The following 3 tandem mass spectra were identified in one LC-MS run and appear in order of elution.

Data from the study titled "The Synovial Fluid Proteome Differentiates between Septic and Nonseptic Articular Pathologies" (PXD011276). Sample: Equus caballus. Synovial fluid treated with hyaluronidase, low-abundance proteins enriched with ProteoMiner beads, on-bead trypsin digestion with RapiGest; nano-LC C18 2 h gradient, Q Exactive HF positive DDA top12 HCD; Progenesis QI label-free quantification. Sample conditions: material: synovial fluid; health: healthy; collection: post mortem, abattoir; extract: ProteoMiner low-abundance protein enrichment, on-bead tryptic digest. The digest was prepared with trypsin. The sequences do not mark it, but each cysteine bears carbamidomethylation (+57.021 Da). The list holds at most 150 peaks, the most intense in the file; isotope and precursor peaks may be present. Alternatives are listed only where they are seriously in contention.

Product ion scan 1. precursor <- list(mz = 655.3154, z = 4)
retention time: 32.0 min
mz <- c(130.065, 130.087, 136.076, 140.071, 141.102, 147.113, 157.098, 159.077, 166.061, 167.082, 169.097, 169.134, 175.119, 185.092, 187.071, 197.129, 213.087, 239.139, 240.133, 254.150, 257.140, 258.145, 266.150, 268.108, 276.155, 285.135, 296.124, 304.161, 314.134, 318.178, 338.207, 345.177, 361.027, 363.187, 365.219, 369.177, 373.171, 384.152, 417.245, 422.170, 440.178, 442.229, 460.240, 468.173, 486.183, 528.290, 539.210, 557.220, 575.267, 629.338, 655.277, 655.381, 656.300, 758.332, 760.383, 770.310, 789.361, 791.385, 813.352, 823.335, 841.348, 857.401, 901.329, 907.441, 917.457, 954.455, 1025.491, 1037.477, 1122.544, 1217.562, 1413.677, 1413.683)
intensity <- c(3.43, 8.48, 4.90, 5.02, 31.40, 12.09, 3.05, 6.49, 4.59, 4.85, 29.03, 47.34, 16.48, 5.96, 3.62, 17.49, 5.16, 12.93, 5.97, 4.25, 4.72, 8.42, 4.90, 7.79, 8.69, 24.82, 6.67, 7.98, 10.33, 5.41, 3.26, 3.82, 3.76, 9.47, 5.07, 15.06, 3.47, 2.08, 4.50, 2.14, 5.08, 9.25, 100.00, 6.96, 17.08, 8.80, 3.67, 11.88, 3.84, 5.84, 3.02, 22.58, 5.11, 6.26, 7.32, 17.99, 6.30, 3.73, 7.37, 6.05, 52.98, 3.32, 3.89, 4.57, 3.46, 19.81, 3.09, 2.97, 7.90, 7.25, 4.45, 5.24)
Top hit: FHPDTGDAPVPAPVGDQKDVDPSEK
Est. probability: 0.99
Matched intensity: 71% | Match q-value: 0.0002
Ions assigned:
130.087 → y1-NH3
141.102 → internal-AP-CO
147.113 → y1
157.098 → internal-VG
159.077 → internal-TG
167.082 → internal-PS-H2O
169.097 → internal-AP
169.134 → internal-PV-CO
185.092 → internal-PS
187.071 → internal-DA
197.129 → internal-PV
213.087 → internal-PD
254.150 → internal-PVG
257.140 → a2
258.145 → y2-H2O
266.150 → internal-PAP
276.155 → y2
285.135 → b2
296.124 → internal-PDT-H2O
314.134 → internal-PDT
345.177 → y3-H2O
363.187 → y3
365.219 → internal-APVP
369.177 → internal-PVGD
442.229 → y4-H2O
460.240 → y4
486.183 → internal-PDTGD
557.220 → internal-PDTGDA
575.267 → y5
770.310 → b7
789.361 → y7
791.385 → y15++
813.352 → a8
823.335 → b8-H2O
841.348 → b8
917.457 → y8
1037.477 → b10
1217.562 → y11
1413.683 → y13

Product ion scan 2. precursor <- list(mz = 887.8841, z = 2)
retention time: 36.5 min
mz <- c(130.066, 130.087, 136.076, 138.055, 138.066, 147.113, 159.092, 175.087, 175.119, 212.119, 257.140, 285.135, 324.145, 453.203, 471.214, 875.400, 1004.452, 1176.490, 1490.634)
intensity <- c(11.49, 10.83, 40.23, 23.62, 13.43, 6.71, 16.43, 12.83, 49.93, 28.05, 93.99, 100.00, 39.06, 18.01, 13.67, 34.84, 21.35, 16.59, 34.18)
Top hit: HFWQGDEPQSSWDR
Est. probability: 0.90
Matched intensity: 68% | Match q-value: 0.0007
Ions assigned:
159.092 → Imm-W
175.119 → y1
257.140 → a2
285.135 → b2
453.203 → b3-H2O
471.214 → b3
875.400 → y7
1004.452 → y8
1176.490 → y10
1490.634 → y12

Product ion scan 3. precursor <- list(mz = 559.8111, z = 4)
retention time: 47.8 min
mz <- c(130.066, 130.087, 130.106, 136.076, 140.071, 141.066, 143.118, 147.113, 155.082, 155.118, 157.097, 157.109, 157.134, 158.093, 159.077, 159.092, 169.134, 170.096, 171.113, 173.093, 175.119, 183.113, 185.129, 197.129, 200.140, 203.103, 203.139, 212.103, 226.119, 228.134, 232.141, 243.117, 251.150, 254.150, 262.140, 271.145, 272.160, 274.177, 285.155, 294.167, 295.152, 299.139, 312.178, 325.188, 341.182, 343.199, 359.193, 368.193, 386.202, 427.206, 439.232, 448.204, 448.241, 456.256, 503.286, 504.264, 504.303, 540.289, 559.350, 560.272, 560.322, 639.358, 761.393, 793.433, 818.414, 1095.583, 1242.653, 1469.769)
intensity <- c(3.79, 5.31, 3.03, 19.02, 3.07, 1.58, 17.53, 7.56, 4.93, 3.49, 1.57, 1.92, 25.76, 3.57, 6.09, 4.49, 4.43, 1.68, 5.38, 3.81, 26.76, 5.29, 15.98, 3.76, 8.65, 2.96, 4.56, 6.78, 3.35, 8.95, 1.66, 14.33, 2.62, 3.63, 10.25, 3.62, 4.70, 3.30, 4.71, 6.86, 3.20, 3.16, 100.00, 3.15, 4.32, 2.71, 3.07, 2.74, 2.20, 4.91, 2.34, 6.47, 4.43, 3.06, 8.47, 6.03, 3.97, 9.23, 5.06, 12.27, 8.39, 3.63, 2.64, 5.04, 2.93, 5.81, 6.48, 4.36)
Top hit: LATGINLFTNRLEGPVLDHR
Est. probability: 0.90
Matched intensity: 59% | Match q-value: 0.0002
Ions assigned:
141.066 → internal-TG-H2O
143.118 → internal-GI-CO
155.082 → internal-GP
157.109 → y1-H2O
157.134 → a2
158.093 → y1-NH3
159.077 → internal-TG
169.134 → internal-PV-CO
171.113 → internal-GI
173.093 → internal-AT
175.119 → y1
185.129 → b2
197.129 → internal-PV
200.140 → internal-IN-CO
228.134 → internal-IN
254.150 → internal-GPV
272.160 → internal-TGI
285.155 → internal-GIN
294.167 → y2-H2O
295.152 → y2-NH3
312.178 → y2
325.188 → b4-H2O
343.199 → b4
386.202 → internal-TGIN
427.206 → y3
456.256 → internal-RLEG
540.289 → y4
639.358 → y5
793.433 → y7